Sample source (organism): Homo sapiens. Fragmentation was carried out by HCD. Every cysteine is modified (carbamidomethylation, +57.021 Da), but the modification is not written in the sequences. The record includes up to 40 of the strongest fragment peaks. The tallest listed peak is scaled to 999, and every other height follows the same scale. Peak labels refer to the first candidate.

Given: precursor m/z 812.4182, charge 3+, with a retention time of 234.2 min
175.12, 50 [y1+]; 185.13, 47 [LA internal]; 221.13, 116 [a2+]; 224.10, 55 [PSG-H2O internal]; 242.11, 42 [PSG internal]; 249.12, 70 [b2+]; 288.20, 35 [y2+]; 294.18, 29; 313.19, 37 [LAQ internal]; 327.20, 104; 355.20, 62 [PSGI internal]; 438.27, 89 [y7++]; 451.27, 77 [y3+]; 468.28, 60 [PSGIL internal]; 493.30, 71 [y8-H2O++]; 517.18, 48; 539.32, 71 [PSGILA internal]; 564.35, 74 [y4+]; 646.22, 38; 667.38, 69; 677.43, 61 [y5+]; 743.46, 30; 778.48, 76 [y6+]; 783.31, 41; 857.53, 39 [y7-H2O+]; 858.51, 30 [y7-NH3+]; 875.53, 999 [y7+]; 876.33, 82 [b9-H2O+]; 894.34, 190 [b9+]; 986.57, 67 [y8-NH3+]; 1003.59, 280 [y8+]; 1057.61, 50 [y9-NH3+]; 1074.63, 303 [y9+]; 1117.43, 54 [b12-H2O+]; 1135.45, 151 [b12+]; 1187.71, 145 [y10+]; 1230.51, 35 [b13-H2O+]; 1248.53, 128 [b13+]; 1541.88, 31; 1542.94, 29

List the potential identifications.
#1 TFEGGGCGQPSGILAQPTLLYLR, probability 99%